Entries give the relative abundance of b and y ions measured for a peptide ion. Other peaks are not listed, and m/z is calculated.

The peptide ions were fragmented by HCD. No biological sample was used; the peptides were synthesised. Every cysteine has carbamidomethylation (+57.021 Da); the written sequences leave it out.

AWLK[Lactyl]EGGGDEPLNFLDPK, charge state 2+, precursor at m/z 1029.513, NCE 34
(147.113,15) = y1; (244.166,81) = y2; (258.124,100) = b2; (359.193,6) = y3; (371.208,21) = b3
(571.324,13) = b4; (619.345,9) = y5; (700.366,50) = b5; (733.388,18) = y6; (846.472,9) = y7
(943.525,37) = y8; (1072.567,6) = y9; (1115.500,26) = b10; (1187.594,6) = y10; (1358.659,34) = y13
(1487.701,18) = y14

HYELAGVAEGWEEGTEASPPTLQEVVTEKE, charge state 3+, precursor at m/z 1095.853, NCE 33
(276.155,43) = y2; (301.130,24) = b2; (506.246,25) = y4; (671.315,14) = b6; (685.364,60) = y12++
(704.383,15) = y6; (770.383,55) = b7; (841.420,28) = b8; (970.463,29) = b9; (1027.484,34) = b10
(1272.668,24) = y11; (1342.606,21) = b12; (1369.721,100) = y12; (1456.753,28) = y13; (1471.649,20) = b13

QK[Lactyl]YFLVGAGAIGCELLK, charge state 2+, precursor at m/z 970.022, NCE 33
(147.113,37) = y1; (260.197,15) = y2; (329.182,100) = b2; (373.281,13) = y3; (492.245,57) = b3
(502.324,15) = y4; (518.777,4) = b9++; (639.314,23) = b4; (662.354,4) = y5; (719.376,15) = y6
(752.398,14) = b5; (960.518,19) = y9; (1088.577,40) = y11

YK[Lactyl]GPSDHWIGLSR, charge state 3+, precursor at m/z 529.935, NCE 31
(175.119,11) = y1; (211.108,1) = b3++; (262.151,5) = y2; (273.174,1) = y5++; (364.187,20) = b2
(375.235,5) = y3; (421.208,6) = b3; (429.193,7) = b7++; (432.257,36) = y4; (434.743,7) = y7++
(492.257,5) = y8++; (522.233,4) = b8++; (535.773,2) = y9++; (545.341,35) = y5; (578.775,1) = b9++
(584.299,16) = y10++; (607.285,1) = b10++; (612.810,100) = y11++; (712.868,19) = y12++; (720.320,4) = b6
(731.420,25) = y6; (857.379,9) = b7; (868.479,9) = y7; (983.506,2) = y8; (1043.458,1) = b8
(1070.538,4) = y9; (1167.591,1) = y10; (1224.612,1) = y11

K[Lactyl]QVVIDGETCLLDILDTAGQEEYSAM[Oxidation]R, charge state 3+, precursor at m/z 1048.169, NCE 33
(175.119,21) = y1; (322.154,12) = y2; (329.182,60) = b2; (393.191,17) = y3; (428.250,80) = b3
(471.251,11) = b8++; (480.223,41) = y4; (521.774,9) = b9++; (527.319,57) = b4; (579.248,8) = y10++
(640.403,42) = b5; (643.287,27) = y5; (755.430,21) = b6; (772.329,23) = y6; (812.451,6) = b7
(901.372,28) = y7; (941.494,30) = b8; (1029.431,16) = y8; (1042.542,18) = b9; (1050.982,100) = y18++
(1086.452,95) = y9; (1157.489,35) = y10; (1258.537,27) = y11; (1373.564,52) = y12; (1486.648,24) = y13

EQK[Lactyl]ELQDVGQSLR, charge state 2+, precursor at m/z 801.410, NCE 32
(175.119,100) = y1; (258.108,13) = b2; (288.203,40) = y2; (375.235,6) = y3; (458.225,25) = b3
(503.294,6) = y4; (560.315,49) = y5; (587.267,5) = b4; (657.812,6) = b11++; (659.383,54) = y6
(736.889,8) = y12++; (774.410,32) = y7; (902.469,36) = y8; (943.437,1) = b7; (1015.553,32) = y9
(1144.596,25) = y10; (1227.585,3) = b10; (1344.712,14) = y11

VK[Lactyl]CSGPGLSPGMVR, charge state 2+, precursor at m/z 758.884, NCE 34
(175.119,75) = y1; (274.187,18) = y2; (300.192,100) = b2; (462.249,6) = y4; (556.774,10) = b11++
(559.302,55) = y5; (646.334,67) = y6; (816.440,10) = y8; (913.492,68) = y9; (970.514,43) = y10
(1057.546,60) = y11

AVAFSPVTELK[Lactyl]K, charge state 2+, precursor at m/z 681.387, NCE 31
(147.113,25) = y1; (171.113,100) = b2; (242.150,79) = b3; (347.229,21) = y2; (395.239,3) = y6++
(443.766,21) = y7++; (460.313,13) = y3; (476.250,10) = b5; (487.282,12) = y8++; (589.356,27) = y4
(596.335,1) = y10++; (690.403,28) = y5; (789.472,5) = y6; (886.524,82) = y7; (973.556,63) = y8
(1120.625,20) = y9; (1191.662,37) = y10; (1290.730,1) = y11

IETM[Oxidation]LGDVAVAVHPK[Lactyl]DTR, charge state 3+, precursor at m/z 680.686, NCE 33
(175.119,12) = y1; (243.134,34) = b2; (276.167,100) = y2; (296.158,1) = y4++; (344.182,11) = b3
(344.685,4) = y5++; (391.194,4) = y3; (413.214,13) = y6++; (462.749,3) = y7++; (491.217,8) = b4
(498.267,10) = y8++; (547.801,9) = y9++; (583.320,17) = y10++; (591.310,3) = y4; (604.301,1) = b5
(632.854,10) = y11++; (688.362,92) = y5; (690.367,13) = y12++; (718.878,37) = y13++; (775.420,23) = y14++
(776.349,1) = b7; (825.421,63) = y6; (825.432,63) = b15++; (848.938,5) = y15++; (882.945,2) = b16++
(899.462,5) = y16++; (924.490,29) = y7; (946.455,1) = b9; (963.983,1) = y17++; (995.527,61) = y8
(1094.595,29) = y9; (1165.632,29) = y10; (1264.701,6) = y11; (1379.728,3) = y12; (1436.749,6) = y13
(1549.833,3) = y14

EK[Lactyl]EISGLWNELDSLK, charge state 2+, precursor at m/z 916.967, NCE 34
(147.113,20) = y1; (260.197,4) = y2; (330.166,33) = b2; (347.229,15) = y3; (459.209,26) = b3
(462.256,16) = y4; (575.340,17) = y5; (587.809,8) = y10++; (704.383,8) = y6; (818.425,20) = y7
(1004.505,29) = y8; (1117.589,5) = y9; (1174.610,100) = y10; (1261.642,53) = y11; (1374.726,20) = y12
(1503.769,16) = y13